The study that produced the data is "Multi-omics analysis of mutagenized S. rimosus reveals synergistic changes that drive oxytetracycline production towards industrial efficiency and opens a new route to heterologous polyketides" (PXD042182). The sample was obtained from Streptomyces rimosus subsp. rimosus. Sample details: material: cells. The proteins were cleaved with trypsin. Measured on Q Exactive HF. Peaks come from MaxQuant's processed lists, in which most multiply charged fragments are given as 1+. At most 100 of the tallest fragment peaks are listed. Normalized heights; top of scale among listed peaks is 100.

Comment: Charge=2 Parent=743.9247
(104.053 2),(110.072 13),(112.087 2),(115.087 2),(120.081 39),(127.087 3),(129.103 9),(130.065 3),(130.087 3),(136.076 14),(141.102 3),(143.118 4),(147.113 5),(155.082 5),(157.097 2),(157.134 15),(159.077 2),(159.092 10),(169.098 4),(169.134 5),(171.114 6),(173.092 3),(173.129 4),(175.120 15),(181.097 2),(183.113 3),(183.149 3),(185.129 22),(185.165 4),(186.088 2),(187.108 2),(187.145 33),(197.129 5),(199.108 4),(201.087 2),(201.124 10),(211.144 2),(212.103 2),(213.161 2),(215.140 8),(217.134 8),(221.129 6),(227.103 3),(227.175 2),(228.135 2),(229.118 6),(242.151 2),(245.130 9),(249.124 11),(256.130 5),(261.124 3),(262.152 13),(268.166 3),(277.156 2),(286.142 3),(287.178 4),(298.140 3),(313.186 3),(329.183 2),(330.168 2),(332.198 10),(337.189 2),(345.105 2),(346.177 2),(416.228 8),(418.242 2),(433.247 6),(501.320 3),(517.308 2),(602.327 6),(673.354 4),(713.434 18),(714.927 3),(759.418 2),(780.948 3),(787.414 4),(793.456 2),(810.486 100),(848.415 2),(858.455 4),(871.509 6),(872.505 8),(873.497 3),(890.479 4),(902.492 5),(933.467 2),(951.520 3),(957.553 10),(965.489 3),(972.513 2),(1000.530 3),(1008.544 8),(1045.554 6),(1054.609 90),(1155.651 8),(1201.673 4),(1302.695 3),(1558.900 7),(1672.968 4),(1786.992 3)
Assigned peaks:
  175.120 y1
  418.242 y4
  517.308 y5
  713.434 y7
  810.486 y8
  957.553 y9
  1054.609 y10
  1155.651 y11
  185.129 b2
  332.198 b3
  433.247 b4
  793.456 y8-NH3
  157.134 a2
  143.118 internal-VA-CO
  155.082 internal-AT-H2O
  169.134 internal-PV-CO
  171.114 internal-VA
  173.092 internal-AT
  181.097 internal-TP-H2O
  197.129 internal-PV
  199.108 internal-TP
  217.134 internal-PF-CO
  221.129 internal-FT-CO
  245.130 internal-PF
  249.124 internal-FT
  346.177 internal-FTP
  112.087 Imm-R-NH3
  120.081 Imm-F
First choice: ALFTPFPPVVATAR (99%)
Mods: none
Explained intensity: 56%
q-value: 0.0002
Neutral mass: 1485.835 Da
Stretches of unproven order: A1-L2, P8-V9, A11-A13